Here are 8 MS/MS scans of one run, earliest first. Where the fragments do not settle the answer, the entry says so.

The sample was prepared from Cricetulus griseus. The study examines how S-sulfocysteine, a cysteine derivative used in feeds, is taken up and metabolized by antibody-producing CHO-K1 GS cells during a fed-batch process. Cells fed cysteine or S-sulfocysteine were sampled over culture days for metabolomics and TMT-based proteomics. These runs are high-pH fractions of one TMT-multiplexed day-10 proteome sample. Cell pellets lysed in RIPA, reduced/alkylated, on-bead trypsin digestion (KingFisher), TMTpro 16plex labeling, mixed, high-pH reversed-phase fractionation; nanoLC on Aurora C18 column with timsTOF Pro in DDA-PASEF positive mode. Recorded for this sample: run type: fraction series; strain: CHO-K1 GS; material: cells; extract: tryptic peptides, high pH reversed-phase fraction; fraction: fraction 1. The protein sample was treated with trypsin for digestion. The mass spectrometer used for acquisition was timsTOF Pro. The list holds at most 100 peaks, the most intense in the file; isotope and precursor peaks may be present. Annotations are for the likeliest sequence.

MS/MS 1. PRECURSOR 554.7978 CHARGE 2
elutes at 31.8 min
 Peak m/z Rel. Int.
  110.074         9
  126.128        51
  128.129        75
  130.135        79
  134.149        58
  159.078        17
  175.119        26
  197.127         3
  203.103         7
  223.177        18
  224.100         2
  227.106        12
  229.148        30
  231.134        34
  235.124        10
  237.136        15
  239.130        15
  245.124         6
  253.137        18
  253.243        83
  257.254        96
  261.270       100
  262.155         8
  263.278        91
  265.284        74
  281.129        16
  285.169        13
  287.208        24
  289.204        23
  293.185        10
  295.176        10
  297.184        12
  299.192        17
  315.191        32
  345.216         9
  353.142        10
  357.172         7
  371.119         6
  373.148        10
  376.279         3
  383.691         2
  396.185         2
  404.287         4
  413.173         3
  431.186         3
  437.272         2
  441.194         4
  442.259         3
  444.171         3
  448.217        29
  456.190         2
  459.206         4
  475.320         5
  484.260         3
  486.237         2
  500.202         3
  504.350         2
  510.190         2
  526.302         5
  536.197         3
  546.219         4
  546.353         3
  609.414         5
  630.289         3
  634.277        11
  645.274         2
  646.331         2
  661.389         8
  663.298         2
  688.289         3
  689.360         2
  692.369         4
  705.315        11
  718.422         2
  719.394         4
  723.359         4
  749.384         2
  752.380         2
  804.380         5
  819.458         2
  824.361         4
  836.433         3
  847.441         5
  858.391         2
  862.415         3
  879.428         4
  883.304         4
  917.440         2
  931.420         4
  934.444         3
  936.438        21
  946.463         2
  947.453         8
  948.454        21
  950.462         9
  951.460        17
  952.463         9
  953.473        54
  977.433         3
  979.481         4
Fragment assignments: 175.119 -> y1 | 262.155 -> y2 | 448.217 -> y4 | 634.277 -> y6 | 705.315 -> y7 | 404.287 -> b1 | 475.320 -> b2 | 546.353 -> b3 | 661.389 -> b4 | 847.441 -> b6 | 245.124 -> y2-NH3 | 431.186 -> y4-NH3 | 546.219 -> y5-NH3 | 688.289 -> y7-NH3 | 819.458 -> a6 | 126.128 -> reporter ion | 128.129 -> reporter ion | 130.135 -> reporter ion | 134.149 -> reporter ion
Best match: (tmtpro)-VAADGESR (fairly confident, 90%)
Neutral mass: 1107.581 Da

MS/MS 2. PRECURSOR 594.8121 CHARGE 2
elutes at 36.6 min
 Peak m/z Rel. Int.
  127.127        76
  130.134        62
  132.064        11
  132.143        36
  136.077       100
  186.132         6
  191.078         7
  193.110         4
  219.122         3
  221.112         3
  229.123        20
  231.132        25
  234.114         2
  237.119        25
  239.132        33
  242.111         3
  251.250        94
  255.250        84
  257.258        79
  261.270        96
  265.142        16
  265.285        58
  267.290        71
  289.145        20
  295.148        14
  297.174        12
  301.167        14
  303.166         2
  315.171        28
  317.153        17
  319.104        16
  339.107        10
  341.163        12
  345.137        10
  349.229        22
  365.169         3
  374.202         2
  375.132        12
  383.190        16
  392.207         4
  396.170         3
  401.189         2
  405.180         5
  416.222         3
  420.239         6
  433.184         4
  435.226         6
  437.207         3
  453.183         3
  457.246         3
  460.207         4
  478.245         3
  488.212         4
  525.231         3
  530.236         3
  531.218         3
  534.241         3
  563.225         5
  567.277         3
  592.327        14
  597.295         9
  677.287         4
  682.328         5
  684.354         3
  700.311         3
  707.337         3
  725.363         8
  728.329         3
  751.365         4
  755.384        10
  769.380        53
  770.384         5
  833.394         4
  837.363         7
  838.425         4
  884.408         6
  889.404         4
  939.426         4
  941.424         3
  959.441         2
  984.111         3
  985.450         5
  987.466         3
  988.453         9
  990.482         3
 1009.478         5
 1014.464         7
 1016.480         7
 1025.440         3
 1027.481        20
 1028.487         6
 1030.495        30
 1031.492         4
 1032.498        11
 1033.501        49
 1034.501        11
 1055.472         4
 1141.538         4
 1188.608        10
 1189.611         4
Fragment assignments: 597.295 -> y5 | 769.380 -> y7 | 420.239 -> b1 | 592.327 -> b3 | 755.384 -> b4 | 416.222 -> y4-H2O | 341.163 -> y6-NH3(2+) | 751.365 -> y7-H2O | 838.425 -> b5-H2O | 1188.608 -> precursor | 136.077 -> immonium Y | 127.127 -> reporter ion | 130.134 -> reporter ion | 132.143 -> reporter ion | 770.384 -> y7 isotope | 1189.611 -> precursor isotope
Best match: (tmtpro)-DATYTSAR (fairly confident, 85%)
Source protein: DNA replication licensing factor MCM7 (Mcm7, A0A8C2MVH8)
Neutral mass: 1187.610 Da

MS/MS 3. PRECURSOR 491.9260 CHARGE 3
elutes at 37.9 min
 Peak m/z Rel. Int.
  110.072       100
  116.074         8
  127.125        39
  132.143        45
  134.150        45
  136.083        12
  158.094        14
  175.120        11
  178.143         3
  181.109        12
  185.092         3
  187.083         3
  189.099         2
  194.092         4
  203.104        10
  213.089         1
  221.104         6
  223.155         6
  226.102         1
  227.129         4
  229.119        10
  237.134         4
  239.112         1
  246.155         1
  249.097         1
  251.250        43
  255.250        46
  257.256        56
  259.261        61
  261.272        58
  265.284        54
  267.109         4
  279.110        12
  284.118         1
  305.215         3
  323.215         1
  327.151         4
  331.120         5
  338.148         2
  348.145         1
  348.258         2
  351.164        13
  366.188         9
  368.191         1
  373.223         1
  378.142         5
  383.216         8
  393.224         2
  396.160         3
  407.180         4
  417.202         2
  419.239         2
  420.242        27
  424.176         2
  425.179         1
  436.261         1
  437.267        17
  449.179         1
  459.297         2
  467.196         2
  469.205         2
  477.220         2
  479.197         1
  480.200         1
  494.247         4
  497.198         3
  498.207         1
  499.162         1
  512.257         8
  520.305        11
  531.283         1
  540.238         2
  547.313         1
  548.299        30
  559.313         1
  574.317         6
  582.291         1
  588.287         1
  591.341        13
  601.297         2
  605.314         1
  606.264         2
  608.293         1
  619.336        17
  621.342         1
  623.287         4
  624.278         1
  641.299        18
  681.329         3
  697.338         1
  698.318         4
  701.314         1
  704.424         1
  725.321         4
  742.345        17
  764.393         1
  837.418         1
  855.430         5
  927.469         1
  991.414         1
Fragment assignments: 175.120 -> y1 | 246.155 -> y2 | 383.216 -> y3 | 512.257 -> y4 | 641.299 -> y5 | 742.345 -> y6 | 855.430 -> y7 | 420.242 -> b1 | 548.299 -> b2 | 619.336 -> b3 | 158.094 -> y1-NH3 | 366.188 -> y3-NH3 | 494.247 -> y4-H2O | 623.287 -> y5-H2O | 624.278 -> y5-NH3 | 725.321 -> y6-NH3 | 837.418 -> y7-H2O | 520.305 -> a2 | 591.341 -> a3 | 338.148 -> int EHA | 497.198 -> int TEEH | 110.072 -> immonium H | 305.215 -> tag ion | 127.125 -> reporter ion | 132.143 -> reporter ion | 134.150 -> reporter ion
Best match: (tmtpro)-DQALTEEHAR (confident, 99%)
Neutral mass: 1472.756 Da

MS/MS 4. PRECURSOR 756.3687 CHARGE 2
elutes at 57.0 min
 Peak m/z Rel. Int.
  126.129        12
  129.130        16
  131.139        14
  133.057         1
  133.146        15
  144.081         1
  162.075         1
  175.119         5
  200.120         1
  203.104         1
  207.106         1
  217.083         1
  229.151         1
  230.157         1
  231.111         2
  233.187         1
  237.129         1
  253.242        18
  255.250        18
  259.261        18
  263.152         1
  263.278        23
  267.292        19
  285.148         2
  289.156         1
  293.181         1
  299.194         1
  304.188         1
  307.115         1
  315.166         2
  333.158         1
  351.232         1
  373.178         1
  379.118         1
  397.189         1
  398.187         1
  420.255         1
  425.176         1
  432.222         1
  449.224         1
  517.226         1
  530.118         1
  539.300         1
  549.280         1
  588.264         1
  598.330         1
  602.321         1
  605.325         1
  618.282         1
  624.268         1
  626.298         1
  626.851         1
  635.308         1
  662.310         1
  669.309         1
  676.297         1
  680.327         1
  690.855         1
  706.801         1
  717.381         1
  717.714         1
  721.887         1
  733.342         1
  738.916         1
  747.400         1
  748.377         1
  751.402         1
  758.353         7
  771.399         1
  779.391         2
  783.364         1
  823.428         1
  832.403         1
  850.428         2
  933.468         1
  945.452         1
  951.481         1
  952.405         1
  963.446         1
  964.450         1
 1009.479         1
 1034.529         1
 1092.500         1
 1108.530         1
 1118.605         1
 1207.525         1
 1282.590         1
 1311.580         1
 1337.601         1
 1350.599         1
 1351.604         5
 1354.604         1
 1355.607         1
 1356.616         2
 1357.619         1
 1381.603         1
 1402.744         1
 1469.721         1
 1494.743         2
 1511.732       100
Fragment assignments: 175.119 -> y1 | 432.222 -> y3 | 662.310 -> y5 | 733.342 -> y6 | 963.446 -> y8 | 1092.500 -> y9 | 549.280 -> b2 | 680.327 -> b3 | 779.391 -> b4 | 850.428 -> b5 | 951.481 -> b6 | 945.452 -> y8-H2O | 933.468 -> b6-H2O | 751.402 -> a4 | 1511.732 -> precursor | 126.129 -> reporter ion | 129.130 -> reporter ion | 131.139 -> reporter ion | 133.146 -> reporter ion
Best match: (tmtpro)-DEMVATEQER (fairly confident, 90%)
Neutral mass: 1510.723 Da

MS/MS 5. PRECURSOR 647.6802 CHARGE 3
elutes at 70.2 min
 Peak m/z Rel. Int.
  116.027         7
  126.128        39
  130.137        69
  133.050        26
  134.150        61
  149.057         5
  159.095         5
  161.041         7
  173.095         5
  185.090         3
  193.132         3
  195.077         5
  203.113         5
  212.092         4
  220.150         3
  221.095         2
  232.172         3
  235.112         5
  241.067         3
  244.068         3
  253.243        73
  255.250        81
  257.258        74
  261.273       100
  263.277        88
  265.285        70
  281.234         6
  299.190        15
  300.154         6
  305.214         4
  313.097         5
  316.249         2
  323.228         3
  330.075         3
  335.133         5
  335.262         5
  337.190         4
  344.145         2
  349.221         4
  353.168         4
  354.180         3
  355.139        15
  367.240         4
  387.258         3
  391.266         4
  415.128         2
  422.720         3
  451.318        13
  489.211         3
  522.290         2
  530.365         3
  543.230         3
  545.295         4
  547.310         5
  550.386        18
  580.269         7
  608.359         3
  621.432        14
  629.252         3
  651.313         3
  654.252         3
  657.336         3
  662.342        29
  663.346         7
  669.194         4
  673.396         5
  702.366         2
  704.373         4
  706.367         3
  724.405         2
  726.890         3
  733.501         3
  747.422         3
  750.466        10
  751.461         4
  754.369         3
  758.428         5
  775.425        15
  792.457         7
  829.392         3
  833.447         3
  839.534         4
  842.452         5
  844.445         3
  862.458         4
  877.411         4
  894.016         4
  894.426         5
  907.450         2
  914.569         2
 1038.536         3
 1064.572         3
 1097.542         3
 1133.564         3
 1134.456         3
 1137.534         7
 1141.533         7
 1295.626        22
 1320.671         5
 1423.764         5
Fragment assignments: 451.318 -> y1 | 550.386 -> y2 | 750.466 -> y4 | 547.310 -> b2 | 662.342 -> b3 | 775.425 -> b4 | 391.266 -> a1 | 305.214 -> tag ion | 126.128 -> reporter ion | 130.137 -> reporter ion | 134.150 -> reporter ion | 663.346 -> b3 isotope
Best match: (tmtpro)-NQDLC(cam)QQEAVK(tmtpro) (fairly confident, 90%)
Neutral mass: 1940.019 Da

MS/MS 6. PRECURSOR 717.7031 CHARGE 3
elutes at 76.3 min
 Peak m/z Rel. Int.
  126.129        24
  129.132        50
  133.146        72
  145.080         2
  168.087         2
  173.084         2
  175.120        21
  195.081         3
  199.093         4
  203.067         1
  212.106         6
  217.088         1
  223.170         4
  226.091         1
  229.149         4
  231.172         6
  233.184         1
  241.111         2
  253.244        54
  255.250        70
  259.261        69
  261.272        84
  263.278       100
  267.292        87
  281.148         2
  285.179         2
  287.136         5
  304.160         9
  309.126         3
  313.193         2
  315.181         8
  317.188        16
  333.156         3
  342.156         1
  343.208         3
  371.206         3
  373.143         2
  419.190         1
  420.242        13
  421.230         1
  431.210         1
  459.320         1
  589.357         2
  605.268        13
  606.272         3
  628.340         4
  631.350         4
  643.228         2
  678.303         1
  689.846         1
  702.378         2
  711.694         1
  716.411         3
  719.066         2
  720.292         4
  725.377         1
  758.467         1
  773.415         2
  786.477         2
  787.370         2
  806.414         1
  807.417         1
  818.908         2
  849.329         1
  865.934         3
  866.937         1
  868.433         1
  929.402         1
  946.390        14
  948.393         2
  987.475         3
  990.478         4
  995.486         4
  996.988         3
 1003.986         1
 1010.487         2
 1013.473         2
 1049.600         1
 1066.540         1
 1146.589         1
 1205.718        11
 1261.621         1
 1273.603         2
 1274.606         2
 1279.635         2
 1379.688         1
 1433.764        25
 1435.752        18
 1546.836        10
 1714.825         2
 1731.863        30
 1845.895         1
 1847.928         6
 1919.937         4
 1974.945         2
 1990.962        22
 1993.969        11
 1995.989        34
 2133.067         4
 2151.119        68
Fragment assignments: 175.120 -> y1 | 304.160 -> y2 | 419.190 -> y3 | 605.268 -> y4 | 720.292 -> y5 | 849.329 -> y6 | 946.390 -> y7 | 689.846 -> y8(2+) | 725.377 -> y9(2+) | 1731.863 -> y12 | 420.242 -> b1 | 702.378 -> b4 | 773.415 -> b5 | 1205.718 -> b6 | 1546.836 -> b9 | 1847.928 -> b11 | 287.136 -> y2-NH3 | 1714.825 -> y12-NH3 | 711.694 -> precursor-H2O(3+) | 126.129 -> reporter ion | 129.132 -> reporter ion | 133.146 -> reporter ion | 606.272 -> y4 isotope
Best match: (tmtpro)-DPNAAK(tmtpro)PEDWDER (confident, 99%)
Source protein: Calreticulin (H671_3g9525, G3HCX8)
Neutral mass: 2150.087 Da

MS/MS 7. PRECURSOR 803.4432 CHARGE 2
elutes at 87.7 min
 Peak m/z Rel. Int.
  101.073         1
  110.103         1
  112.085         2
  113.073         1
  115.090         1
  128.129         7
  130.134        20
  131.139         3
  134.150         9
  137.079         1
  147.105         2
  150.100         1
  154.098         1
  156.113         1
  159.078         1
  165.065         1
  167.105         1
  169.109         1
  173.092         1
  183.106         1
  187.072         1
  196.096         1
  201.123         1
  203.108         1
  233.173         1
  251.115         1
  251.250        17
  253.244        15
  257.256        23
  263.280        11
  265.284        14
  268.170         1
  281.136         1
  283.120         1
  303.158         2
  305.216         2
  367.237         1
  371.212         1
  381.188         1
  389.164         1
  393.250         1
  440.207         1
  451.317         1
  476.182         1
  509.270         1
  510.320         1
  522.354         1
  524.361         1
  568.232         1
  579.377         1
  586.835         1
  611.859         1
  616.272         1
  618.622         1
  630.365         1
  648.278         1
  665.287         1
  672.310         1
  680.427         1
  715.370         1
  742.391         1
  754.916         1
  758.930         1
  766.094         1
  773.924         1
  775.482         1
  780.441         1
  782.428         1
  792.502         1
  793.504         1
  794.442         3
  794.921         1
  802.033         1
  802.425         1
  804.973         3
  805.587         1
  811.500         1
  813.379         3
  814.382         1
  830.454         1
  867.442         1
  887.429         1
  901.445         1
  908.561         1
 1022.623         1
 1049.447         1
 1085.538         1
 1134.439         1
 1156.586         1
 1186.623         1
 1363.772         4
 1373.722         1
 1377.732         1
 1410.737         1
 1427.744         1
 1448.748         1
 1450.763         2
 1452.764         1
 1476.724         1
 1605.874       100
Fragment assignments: 451.317 -> y1 | 522.354 -> y2 | 579.377 -> y3 | 680.427 -> y4 | 793.504 -> y5 | 1363.772 -> y10 | 813.379 -> b7 | 381.188 -> b3-H2O | 568.232 -> b5-NH3 | 794.442 -> precursor-H2O(2+) | 794.921 -> precursor-NH3(2+) | 1605.874 -> precursor | 305.216 -> tag ion | 128.129 -> reporter ion | 130.134 -> reporter ion | 131.139 -> reporter ion | 134.150 -> reporter ion | 814.382 -> b7 isotope
Best match: (ac)-AERGELDLTGAK(tmtpro) (tentative, 60%)
Neutral mass: 1604.872 Da

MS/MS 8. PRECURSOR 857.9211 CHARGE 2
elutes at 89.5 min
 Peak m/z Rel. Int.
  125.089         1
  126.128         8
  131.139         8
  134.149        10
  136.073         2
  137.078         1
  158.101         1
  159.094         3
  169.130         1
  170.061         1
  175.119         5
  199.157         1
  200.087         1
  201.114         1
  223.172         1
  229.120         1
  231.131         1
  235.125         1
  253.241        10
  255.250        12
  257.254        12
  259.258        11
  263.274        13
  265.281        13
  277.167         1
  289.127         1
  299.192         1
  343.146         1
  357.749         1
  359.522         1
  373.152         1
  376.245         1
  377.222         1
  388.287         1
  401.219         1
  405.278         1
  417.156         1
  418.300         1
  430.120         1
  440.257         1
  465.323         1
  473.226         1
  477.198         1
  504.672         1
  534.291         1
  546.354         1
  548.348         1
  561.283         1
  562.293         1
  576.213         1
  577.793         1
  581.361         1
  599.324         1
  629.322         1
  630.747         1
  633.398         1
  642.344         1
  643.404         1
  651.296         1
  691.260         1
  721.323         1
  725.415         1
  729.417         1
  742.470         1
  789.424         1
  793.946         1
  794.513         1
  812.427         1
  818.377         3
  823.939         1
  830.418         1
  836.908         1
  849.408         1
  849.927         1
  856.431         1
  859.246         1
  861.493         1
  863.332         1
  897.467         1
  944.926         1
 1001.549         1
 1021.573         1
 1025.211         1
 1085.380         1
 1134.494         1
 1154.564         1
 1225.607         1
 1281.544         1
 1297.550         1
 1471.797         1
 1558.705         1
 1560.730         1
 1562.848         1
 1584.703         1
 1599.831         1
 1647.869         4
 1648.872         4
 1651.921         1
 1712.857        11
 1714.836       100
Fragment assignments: 175.119 -> y1 | 561.283 -> y4 | 818.377 -> y6 | 1134.494 -> y10 | 1297.550 -> y11 | 418.300 -> b1 | 581.361 -> b2 | 725.415 -> b4 | 897.467 -> b6 | 1154.564 -> b8 | 1225.607 -> b9 | 849.408 -> precursor-NH3(2+) | 1714.836 -> precursor | 136.073 -> immonium Y | 159.094 -> immonium W | 126.128 -> reporter ion | 131.139 -> reporter ion | 134.149 -> reporter ion | 137.078 -> immonium Y isotope
Best match: (tmtpro)-LYGSGDQEAWER (tentative, 60%)
Neutral mass: 1713.828 Da